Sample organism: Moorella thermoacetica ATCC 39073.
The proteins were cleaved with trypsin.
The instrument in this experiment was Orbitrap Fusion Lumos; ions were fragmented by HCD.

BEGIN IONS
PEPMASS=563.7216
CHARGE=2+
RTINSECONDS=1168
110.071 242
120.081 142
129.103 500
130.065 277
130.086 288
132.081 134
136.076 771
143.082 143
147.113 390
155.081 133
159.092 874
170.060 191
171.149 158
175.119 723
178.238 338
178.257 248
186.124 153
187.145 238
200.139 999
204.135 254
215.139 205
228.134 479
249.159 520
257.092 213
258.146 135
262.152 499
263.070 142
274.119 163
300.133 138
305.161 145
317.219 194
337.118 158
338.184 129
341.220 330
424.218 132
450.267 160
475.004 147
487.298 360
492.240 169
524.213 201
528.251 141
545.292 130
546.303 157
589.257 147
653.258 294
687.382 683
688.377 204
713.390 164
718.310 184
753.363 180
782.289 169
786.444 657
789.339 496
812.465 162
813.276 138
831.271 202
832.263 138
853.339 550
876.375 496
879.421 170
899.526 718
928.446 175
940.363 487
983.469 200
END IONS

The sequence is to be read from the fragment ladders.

The uncharged mass of the precursor at m/z 563.7216 (2+) is 1125.429 Da.

y series | from C-terminus | start H2O + H+ (19.018):
y1 175.119: +156.101 = R
y2 262.152: +87.033 = S
y4 524.213: +262.061 = a gap consistent with D + M(+15.99), or M + M
y5 653.258: +129.045 = E
y6 782.289: +129.031 = E
y7 853.339: +71.050 = A
y8 940.363: +87.024 = S
From the end of the y ladder to the whole peptide (MH+): 186.07 = W

That gives WSAEE[gap 262.061]SR; these steps do not settle the rest.

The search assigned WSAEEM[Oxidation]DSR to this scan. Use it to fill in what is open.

262.061 = M[Oxidation]D (calculated 262.062)
The whole peptide comes to 1125.440 Da, against 1125.429 measured.

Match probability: 0.90
Peak labels:
159.09 W immonium
175.12 y1
853.34 y7
262.15 y2
789.34 y7-64
876.38 y8-64
940.36 y8
653.26 y5
524.21 y4
782.29 y6
274.12 b2
589.26 y5-64